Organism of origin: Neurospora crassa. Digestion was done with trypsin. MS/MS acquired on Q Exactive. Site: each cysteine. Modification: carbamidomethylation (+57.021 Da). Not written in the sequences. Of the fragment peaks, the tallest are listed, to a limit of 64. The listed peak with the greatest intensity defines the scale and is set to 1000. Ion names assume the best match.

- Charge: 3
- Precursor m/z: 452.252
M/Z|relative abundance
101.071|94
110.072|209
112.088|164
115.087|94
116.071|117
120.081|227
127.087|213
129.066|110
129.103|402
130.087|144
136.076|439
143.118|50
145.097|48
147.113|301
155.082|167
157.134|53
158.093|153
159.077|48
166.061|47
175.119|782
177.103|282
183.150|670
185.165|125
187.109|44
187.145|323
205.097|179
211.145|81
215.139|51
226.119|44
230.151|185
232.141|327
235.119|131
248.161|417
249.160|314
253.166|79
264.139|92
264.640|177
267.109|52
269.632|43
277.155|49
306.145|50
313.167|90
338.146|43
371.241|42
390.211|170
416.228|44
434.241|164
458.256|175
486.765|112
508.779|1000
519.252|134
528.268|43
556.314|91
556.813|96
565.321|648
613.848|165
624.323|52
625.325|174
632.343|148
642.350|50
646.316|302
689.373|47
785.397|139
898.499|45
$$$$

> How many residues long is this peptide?
13 residues in total.

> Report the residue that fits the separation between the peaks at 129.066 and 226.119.
It works out to 97.053, which fits proline (P) (residue mass 97.053).

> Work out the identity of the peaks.
a2 at 101.071, immonium R-NH3 at 112.088, b2 at 129.066, y1-NH3 at 158.093, y1 at 175.119, b3 at 226.119, y2 at 232.141, int TIR at 371.241, y8^2 at 458.256, y9^2 at 508.779, y10-H2O^2 at 556.314, y10-NH3^2 at 556.813, y10^2 at 565.321, y11^2 at 613.848, y6 at 646.316, y7-NH3 at 785.397

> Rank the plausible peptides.
  AGPITIRPTSEGR (confident)

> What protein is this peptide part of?
Phenazine biosynthesis PhzC/PhzF protein (NCU11356, A7UWZ8), residues 115 to 127.

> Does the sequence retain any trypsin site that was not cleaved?
It has none.

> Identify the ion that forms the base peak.
The peak at m/z 508.779 comes from y9^2, that is, the last 9 residues (TIRPTSEGR), charge 2+.

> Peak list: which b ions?
b2 and b3.